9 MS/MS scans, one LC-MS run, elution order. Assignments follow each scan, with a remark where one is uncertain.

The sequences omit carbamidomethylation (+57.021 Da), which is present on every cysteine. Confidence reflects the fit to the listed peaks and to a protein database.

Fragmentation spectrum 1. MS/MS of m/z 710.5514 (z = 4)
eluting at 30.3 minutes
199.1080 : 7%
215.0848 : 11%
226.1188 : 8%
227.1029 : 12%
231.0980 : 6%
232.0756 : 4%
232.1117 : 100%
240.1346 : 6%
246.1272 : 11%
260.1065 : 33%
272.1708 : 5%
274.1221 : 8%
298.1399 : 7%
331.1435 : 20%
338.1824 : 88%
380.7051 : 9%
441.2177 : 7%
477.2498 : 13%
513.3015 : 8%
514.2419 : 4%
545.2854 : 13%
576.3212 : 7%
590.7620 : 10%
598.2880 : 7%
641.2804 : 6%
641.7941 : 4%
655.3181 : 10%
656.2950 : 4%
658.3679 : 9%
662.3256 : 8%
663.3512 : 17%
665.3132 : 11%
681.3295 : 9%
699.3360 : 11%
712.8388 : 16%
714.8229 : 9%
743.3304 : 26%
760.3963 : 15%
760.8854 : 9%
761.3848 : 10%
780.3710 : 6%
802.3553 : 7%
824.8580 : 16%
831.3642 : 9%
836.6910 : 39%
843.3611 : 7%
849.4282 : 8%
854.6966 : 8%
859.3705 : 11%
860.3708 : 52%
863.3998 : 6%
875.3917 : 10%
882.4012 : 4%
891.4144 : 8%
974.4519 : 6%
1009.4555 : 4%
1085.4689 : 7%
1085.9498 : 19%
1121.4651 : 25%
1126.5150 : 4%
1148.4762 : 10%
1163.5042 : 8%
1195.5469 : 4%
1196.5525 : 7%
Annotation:
| m/z | ion |
|---|---|
| 338.1824 | y2 |
| 590.7620 | y9²⁺ |
| 641.2804 | y10²⁺ |
| 714.8229 | y11²⁺ |
| 743.3304 | y12²⁺ |
| 824.8580 | y13²⁺ |
| 875.3917 | y14²⁺ |
| 260.1065 | b2 |
| 331.1435 | b3 |
| 699.3360 | b6 |
| 859.3705 | b7 |
| 1163.5042 | y9-NH3 |
| 232.1117 | a2 |
| 831.3642 | a7 |
| 226.1188 | int(PQ) |
| 232.0756 | int(CA) |
Top candidate: CVAPN[+0.9840]RCACTYGFTGPQCERDYR
Chance of being right: 0.95
Also possible: CVAPNRCACTYGFTGPQCERDYR picked at isotope +1 (0.05)
Modifications: deamidation on N5; Theoretical neutral mass: 2838.1731 Da; Explained intensity: 43%; Backbone bonds with an ion: 11 of 22; Precursor neutral mass: 2838.176 Da

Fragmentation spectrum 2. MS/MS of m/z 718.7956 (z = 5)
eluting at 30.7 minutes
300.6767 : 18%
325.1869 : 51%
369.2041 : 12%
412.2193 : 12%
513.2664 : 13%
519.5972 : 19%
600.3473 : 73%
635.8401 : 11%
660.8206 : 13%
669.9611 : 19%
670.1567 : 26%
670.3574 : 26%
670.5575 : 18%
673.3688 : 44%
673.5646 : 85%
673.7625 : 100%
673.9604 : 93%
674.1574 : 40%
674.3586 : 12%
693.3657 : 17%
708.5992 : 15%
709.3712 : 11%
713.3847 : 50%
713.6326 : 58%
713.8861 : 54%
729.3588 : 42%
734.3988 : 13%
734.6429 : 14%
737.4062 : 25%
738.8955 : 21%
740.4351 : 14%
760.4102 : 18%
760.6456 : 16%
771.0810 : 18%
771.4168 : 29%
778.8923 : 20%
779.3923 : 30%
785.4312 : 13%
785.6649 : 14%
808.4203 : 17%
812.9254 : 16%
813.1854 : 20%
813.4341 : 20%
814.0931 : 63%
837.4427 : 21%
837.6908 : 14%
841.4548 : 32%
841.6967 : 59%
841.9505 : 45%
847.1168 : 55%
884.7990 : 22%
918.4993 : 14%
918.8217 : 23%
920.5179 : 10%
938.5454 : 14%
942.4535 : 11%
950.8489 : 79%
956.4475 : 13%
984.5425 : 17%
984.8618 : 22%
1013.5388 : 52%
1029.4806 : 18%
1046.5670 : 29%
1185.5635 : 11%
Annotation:
| m/z | ion |
|---|---|
| 600.3473 | y5 |
| 300.6767 | y5²⁺ |
| 737.4062 | y6 |
| 369.2041 | y6²⁺ |
| 513.2664 | y8²⁺ |
| 1185.5635 | y9 |
| 729.3588 | y12²⁺ |
| 778.8923 | y13²⁺ |
| 519.5972 | y13³⁺ |
| 771.0810 | y20³⁺ |
| 814.0931 | y21³⁺ |
| 847.1168 | y22³⁺ |
| 918.4993 | y24³⁺ |
| 950.8489 | y25³⁺ |
| 1013.5388 | y27³⁺ |
| 1046.5670 | y28³⁺ |
| 740.4351 | b7 |
| 920.5179 | b9-H2O |
| 325.1869 | int(VPQ) |
| 412.2193 | int(PQVS) |
| 771.4168 | y20³⁺+i |
| 779.3923 | y13²⁺+i |
Top candidate: KVPQVSTPTLVEVSRNLGKVGSKCCKHPEAKR
Chance of being right: 0.90
Also possible: none
Modifications: only the fixed ones; Theoretical neutral mass: 3588.9345 Da; Explained intensity: 37%; Backbone bonds with an ion: 13 of 31; Precursor neutral mass: 3588.942 Da

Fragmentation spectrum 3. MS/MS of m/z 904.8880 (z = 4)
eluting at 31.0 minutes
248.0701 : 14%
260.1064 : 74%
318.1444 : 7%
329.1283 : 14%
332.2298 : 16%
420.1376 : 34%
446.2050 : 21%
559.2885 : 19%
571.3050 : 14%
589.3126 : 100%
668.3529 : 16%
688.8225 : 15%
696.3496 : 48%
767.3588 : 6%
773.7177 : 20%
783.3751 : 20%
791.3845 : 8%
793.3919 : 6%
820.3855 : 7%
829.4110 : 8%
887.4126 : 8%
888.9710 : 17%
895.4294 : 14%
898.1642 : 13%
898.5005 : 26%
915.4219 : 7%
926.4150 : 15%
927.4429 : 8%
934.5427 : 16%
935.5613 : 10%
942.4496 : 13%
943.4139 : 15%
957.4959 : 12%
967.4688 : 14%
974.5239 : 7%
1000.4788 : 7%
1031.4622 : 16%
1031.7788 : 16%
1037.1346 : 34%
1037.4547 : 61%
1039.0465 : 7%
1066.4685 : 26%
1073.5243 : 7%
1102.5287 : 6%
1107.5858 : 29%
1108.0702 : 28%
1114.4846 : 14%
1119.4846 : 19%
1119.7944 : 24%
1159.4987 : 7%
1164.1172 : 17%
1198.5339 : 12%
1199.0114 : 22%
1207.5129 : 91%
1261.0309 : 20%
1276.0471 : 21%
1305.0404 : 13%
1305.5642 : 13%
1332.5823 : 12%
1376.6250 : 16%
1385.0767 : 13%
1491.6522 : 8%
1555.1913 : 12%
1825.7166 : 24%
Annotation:
| m/z | ion |
|---|---|
| 332.2298 | y3 |
| 589.3126 | y5 |
| 1376.6250 | y11 |
| 688.8225 | y11²⁺ |
| 1491.6522 | y12 |
| 1207.5129 | y20²⁺ |
| 1276.0471 | y21²⁺ |
| 1332.5823 | y22²⁺ |
| 1555.1913 | y26²⁺ |
| 1037.1346 | y26³⁺ |
| 1119.4846 | y28³⁺ |
| 260.1064 | b2 |
| 420.1376 | b3 |
| 1199.0114 | y20-NH3²⁺ |
| 318.1444 | int(PGY) |
| 446.2050 | int(PGYQ) |
| 559.2885 | int(PGYQL) |
| 696.3496 | int(PGYQLH) |
Top candidate: CVCSPGYQLHPSQAYCTDDNECLRDPCKGK picked at isotope +1
Chance of being right: 0.90
Also possible: none
Modifications: only the fixed ones; Theoretical neutral mass: 3614.5105 Da; Explained intensity: 45%; Backbone bonds with an ion: 10 of 29; Precursor neutral mass: 3615.523 Da (M+1 peak)

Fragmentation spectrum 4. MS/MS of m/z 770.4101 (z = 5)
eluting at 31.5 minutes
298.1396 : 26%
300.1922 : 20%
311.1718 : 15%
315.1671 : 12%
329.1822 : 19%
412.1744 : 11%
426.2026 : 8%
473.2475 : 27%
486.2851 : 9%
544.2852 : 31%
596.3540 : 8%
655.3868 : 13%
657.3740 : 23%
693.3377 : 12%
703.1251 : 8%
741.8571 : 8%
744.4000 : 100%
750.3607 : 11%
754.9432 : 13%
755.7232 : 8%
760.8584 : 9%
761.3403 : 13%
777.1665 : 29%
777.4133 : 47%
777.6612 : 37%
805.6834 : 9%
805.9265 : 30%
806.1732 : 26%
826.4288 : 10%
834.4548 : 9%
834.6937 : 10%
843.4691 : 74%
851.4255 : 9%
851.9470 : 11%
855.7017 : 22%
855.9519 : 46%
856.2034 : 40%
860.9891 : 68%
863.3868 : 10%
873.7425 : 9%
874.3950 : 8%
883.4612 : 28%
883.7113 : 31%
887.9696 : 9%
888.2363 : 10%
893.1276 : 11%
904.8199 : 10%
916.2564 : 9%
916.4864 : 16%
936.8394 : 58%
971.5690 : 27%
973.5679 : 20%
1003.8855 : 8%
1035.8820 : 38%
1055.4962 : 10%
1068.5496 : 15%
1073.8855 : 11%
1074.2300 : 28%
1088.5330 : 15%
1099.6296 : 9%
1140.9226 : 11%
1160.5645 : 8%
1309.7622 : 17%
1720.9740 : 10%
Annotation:
| m/z | ion |
|---|---|
| 473.2475 | y4 |
| 544.2852 | y5 |
| 657.3740 | y6 |
| 744.4000 | y7 |
| 843.4691 | y8 |
| 971.5690 | y9 |
| 486.2851 | y9²⁺ |
| 1099.6296 | y10 |
| 1309.7622 | y12 |
| 655.3868 | y12²⁺ |
| 754.9432 | y14²⁺ |
| 1720.9740 | y16 |
| 860.9891 | y16²⁺ |
| 973.5679 | y18²⁺ |
| 936.8394 | y25³⁺ |
| 1035.8820 | y28³⁺ |
| 1073.8855 | y29³⁺ |
| 300.1922 | b3 |
| 298.1396 | int(PAE) |
| 311.1718 | int(LQS-H2O) |
| 315.1671 | int(SIN) |
| 329.1822 | int(LQS) |
Top candidate: SVLQSINPAEPHKECPNPKPDKAPLQKVSLAPNSR picked at isotope +1
Chance of being right: 0.35
Also possible: SVLQSIN[+0.9840]PAEPHKECPNPKPDKAPLQKVSLAPNSR (0.20); SVLQSINPAEPHKECPN[+0.9840]PKPDKAPLQKVSLAPNSR (0.20); SVLQ[+0.9840]SINPAEPHKECPNPKPDKAPLQKVSLAPNSR (0.15)
Precursor neutral mass: 3847.014 Da (M+1 peak)

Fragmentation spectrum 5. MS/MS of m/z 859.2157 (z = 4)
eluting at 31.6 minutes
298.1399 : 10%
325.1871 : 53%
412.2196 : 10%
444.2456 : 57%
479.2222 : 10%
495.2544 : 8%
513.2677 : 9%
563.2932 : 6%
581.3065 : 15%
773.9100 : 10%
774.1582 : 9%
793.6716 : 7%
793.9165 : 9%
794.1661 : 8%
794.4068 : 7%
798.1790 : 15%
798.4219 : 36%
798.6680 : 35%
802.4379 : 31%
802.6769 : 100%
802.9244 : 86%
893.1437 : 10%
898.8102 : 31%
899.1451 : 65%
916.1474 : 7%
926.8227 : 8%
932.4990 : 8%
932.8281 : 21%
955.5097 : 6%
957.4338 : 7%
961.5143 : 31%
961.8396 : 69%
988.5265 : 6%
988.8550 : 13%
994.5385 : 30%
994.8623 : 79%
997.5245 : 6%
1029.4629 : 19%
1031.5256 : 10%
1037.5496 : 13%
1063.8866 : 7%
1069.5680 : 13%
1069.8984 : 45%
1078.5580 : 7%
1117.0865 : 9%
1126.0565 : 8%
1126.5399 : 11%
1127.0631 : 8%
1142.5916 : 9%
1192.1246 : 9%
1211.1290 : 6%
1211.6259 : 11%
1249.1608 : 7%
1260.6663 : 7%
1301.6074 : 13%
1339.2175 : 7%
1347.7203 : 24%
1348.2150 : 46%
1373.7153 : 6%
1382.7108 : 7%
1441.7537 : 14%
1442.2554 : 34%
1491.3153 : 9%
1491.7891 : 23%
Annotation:
| m/z | ion |
|---|---|
| 444.2456 | y4 |
| 581.3065 | y5 |
| 1029.4629 | y8 |
| 1301.6074 | y11 |
| 1142.5916 | y20²⁺ |
| 1192.1246 | y21²⁺ |
| 1347.7203 | y24²⁺ |
| 898.8102 | y24³⁺ |
| 932.4990 | y25³⁺ |
| 1441.7537 | y26²⁺ |
| 961.5143 | y26³⁺ |
| 1491.3153 | y27²⁺ |
| 994.5385 | y27³⁺ |
| 1069.5680 | y29³⁺ |
| 997.5245 | b27³⁺ |
| 563.2932 | y5-H2O |
| 1339.2175 | y24-NH3²⁺ |
| 298.1399 | int(PEA) |
| 325.1871 | int(VPQ) |
| 412.2196 | int(PQVS) |
| 513.2677 | int(PQVST) |
| 899.1451 | y24³⁺+i |
| 932.8281 | y25³⁺+i |
| 1069.8984 | y29³⁺+i |
| 1348.2150 | y24²⁺+i |
| 1442.2554 | y26²⁺+i |
Top candidate: KVPQVSTPTLVEVSRNLGKVGSKCCKHPEAK
Chance of being right: 0.90
Also possible: none
Modifications: only the fixed ones; Theoretical neutral mass: 3432.8334 Da; Explained intensity: 45%; Backbone bonds with an ion: 11 of 30; Precursor neutral mass: 3432.834 Da

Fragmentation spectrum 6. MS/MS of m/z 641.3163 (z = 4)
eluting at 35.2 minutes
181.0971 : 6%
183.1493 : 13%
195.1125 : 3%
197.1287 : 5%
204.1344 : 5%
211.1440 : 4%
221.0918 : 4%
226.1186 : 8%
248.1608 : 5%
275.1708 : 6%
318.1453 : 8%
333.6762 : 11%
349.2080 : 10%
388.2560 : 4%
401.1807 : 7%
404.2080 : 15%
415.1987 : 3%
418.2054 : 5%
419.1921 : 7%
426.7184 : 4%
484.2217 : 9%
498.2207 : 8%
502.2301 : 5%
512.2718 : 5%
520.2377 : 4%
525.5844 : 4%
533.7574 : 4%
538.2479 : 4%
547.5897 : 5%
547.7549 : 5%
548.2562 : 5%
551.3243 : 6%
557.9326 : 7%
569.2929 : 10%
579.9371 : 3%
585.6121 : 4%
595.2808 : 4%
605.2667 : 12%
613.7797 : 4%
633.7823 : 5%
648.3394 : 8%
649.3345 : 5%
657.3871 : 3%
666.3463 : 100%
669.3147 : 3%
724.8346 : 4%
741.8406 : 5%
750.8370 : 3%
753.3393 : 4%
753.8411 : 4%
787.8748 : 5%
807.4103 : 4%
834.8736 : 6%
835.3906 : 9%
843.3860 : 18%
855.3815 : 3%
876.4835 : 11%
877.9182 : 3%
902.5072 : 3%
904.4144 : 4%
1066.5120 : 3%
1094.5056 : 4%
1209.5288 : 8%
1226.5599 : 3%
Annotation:
| m/z | ion |
|---|---|
| 248.1608 | y2 |
| 349.2080 | y3 |
| 512.2718 | y4 |
| 569.2929 | y5 |
| 666.3463 | y6 |
| 333.6762 | y6²⁺ |
| 876.4835 | y8 |
| 418.2054 | b6²⁺ |
| 498.2207 | b7²⁺ |
| 1094.5056 | b8 |
| 547.7549 | b8²⁺ |
| 1209.5288 | b9 |
| 605.2667 | b9²⁺ |
| 669.3147 | b10²⁺ |
| 843.3860 | b13²⁺ |
| 648.3394 | y6-H2O |
| 741.8406 | b11-H2O²⁺ |
| 834.8736 | b13-NH3²⁺ |
| 1066.5120 | a8 |
| 183.1493 | int(PL-CO) |
| 211.1440 | int(PL) |
| 221.0918 | int(YG) |
| 226.1186 | int(QP) |
| 318.1453 | int(PGY) |
| 419.1921 | int(PGYT) |
| 520.2377 | int(PGYTT) |
| 548.2562 | b8²⁺+i |
Top candidate: KRGFCWCVDKYGQPLPGYTTK picked at isotope +1
Chance of being right: 0.90
Also possible: none
Modifications: only the fixed ones; Theoretical neutral mass: 2560.2355 Da; Explained intensity: 62%; Backbone bonds with an ion: 11 of 20; Precursor neutral mass: 2561.236 Da (M+1 peak)

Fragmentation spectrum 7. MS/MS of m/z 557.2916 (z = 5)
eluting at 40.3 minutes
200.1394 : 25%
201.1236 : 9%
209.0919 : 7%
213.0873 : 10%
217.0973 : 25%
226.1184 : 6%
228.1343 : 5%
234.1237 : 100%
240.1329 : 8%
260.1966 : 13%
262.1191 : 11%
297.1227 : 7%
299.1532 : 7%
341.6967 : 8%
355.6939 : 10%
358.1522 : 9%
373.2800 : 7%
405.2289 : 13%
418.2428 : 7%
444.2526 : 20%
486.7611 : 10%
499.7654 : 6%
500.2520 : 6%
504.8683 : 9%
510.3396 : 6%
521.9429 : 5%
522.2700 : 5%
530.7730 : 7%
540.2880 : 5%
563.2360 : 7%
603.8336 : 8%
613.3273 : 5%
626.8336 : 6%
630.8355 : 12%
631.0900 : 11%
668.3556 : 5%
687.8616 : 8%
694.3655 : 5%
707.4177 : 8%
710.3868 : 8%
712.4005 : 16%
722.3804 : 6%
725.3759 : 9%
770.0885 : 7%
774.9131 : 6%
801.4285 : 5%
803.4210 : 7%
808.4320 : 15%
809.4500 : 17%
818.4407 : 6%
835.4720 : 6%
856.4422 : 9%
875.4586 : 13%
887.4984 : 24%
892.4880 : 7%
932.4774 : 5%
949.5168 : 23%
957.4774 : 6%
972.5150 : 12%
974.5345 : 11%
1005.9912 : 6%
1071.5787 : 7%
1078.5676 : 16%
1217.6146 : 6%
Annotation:
| m/z | ion |
|---|---|
| 260.1966 | y2 |
| 373.2800 | y3 |
| 510.3396 | y4 |
| 835.4720 | y7 |
| 418.2428 | y7²⁺ |
| 892.4880 | y8 |
| 949.5168 | y9 |
| 1078.5676 | y10 |
| 603.8336 | y11²⁺ |
| 668.3556 | y12²⁺ |
| 725.3759 | y13²⁺ |
| 774.9131 | y14²⁺ |
| 856.4422 | y15²⁺ |
| 770.0885 | y20³⁺ |
| 808.4320 | y21³⁺ |
| 504.8683 | y22⁵⁺ |
| 262.1191 | b2 |
| 818.4407 | y7-NH3 |
| 530.7730 | y10-H2O²⁺ |
| 234.1237 | a2 |
| 213.0873 | int(PD) |
| 710.3868 | int(PDLDRI) |
Top candidate: NFPDLDRIVYVNEKEGGPNNHLLK picked at isotope +1
Chance of being right: 0.90
Also possible: none
Modifications: none; Theoretical neutral mass: 2780.4246 Da; Explained intensity: 43%; Backbone bonds with an ion: 15 of 23; Precursor neutral mass: 2781.422 Da (M+1 peak)

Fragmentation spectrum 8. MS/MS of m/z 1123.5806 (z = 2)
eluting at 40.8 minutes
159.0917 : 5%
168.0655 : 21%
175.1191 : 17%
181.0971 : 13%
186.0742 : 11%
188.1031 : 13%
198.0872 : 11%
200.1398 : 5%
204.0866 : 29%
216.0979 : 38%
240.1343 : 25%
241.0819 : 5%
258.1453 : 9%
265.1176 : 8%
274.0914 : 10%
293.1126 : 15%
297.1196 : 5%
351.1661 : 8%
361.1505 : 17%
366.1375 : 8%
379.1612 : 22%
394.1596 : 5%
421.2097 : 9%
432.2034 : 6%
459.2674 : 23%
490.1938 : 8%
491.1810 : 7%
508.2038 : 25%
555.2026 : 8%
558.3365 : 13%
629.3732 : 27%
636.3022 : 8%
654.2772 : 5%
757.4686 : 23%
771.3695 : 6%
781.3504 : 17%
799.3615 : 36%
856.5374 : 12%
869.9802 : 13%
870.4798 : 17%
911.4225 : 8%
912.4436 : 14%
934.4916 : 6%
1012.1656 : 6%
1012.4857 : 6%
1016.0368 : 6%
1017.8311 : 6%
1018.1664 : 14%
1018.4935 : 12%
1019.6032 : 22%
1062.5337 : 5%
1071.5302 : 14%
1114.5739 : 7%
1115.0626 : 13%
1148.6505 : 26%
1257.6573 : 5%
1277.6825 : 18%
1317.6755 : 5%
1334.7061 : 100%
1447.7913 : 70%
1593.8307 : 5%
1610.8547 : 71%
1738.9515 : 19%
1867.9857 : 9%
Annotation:
| m/z | ion |
|---|---|
| 175.1191 | y1 |
| 459.2674 | y4 |
| 558.3365 | y5 |
| 629.3732 | y6 |
| 757.4686 | y7 |
| 856.5374 | y8 |
| 1019.6032 | y9 |
| 1148.6505 | y10 |
| 1277.6825 | y11 |
| 1334.7061 | y12 |
| 1447.7913 | y13 |
| 1610.8547 | y14 |
| 1738.9515 | y15 |
| 869.9802 | y15²⁺ |
| 1867.9857 | y16 |
| 934.4916 | y16²⁺ |
| 1016.0368 | y17²⁺ |
| 216.0979 | b2 |
| 379.1612 | b3 |
| 508.2038 | b4 |
| 636.3022 | b5 |
| 799.3615 | b6 |
| 912.4436 | b7 |
| 1317.6755 | y12-NH3 |
| 1593.8307 | y14-NH3 |
| 198.0872 | b2-H2O |
| 361.1505 | b3-H2O |
| 490.1938 | b4-H2O |
| 491.1810 | b4-NH3 |
| 781.3504 | b6-H2O |
| 188.1031 | a2 |
| 351.1661 | a3 |
| 771.3695 | a6 |
| 1114.5739 | parent-H2O²⁺ |
| 1115.0626 | parent-NH3²⁺ |
| 200.1398 | int(KA) |
| 240.1343 | int(EK-H2O) |
| 258.1453 | int(EK) |
| 265.1176 | int(TY) |
| 293.1126 | int(YE) |
| 394.1596 | int(TYE) |
| 421.2097 | int(YEK) |
| 870.4798 | y15²⁺+i |
Top candidate: NTYEKYLGEEYVKAVGNLR
Chance of being right: 0.99
Also possible: none
Modifications: none; Theoretical neutral mass: 2245.1379 Da; Explained intensity: 81%; Backbone bonds with an ion: 15 of 18; Precursor neutral mass: 2245.147 Da

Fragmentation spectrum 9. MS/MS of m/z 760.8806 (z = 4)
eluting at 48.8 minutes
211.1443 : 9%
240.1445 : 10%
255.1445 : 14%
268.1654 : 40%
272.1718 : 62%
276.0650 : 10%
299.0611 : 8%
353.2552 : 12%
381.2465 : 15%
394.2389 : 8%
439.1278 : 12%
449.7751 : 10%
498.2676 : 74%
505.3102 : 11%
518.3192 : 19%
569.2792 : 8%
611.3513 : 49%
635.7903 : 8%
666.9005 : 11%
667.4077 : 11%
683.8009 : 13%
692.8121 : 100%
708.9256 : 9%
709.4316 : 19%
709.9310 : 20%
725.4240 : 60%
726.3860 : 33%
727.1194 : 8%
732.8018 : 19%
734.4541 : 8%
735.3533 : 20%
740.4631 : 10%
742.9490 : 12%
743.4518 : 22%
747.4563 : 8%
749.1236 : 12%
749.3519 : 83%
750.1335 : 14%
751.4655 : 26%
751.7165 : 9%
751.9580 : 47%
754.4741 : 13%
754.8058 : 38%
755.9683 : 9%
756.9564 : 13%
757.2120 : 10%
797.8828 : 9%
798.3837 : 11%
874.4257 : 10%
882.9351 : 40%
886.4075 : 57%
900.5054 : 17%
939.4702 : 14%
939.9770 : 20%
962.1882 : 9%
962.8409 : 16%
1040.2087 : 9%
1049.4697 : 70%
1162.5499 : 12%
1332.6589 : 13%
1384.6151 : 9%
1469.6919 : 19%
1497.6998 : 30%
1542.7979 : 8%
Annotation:
| m/z | ion |
|---|---|
| 272.1718 | y2 |
| 498.2676 | y4 |
| 611.3513 | y5 |
| 886.4075 | y7 |
| 1049.4697 | y8 |
| 1162.5499 | y9 |
| 1332.6589 | y11 |
| 1542.7979 | y13 |
| 635.7903 | b12²⁺ |
| 1384.6151 | b13 |
| 692.8121 | b13²⁺ |
| 1497.6998 | b14 |
| 749.3519 | b14²⁺ |
| 797.8828 | b15²⁺ |
| 882.9351 | b17²⁺ |
| 939.4702 | b18²⁺ |
| 255.1445 | y2-NH3 |
| 683.8009 | b13-H2O²⁺ |
| 874.4257 | b17-NH3²⁺ |
| 211.1443 | int(IP) |
| 268.1654 | int(PIG) |
| 276.0650 | int(CD) |
| 381.2465 | int(IPIG) |
| 439.1278 | int(YCD) |
| 798.3837 | b15²⁺+i |
| 939.9770 | b18²⁺+i |
Top candidate: SCHTGLGRSAGWNIPIGLLYCDLPEPR picked at isotope +1
Chance of being right: 0.90
Also possible: none
Modifications: only the fixed ones; Theoretical neutral mass: 3038.4855 Da; Explained intensity: 56%; Backbone bonds with an ion: 12 of 26; Precursor neutral mass: 3039.493 Da (M+1 peak)

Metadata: Species of origin: Homo sapiens. Sample details: strain: primary adipose-derived stem cells; medium: StemPro E8 serum- and albumin-free medium; time: 24 h preconditioning; method: nanoUPLC C18 reversed phase, Q Exactive Plus, positive mode, label-free. Digested with trypsin. Fragmentation was done with HCD.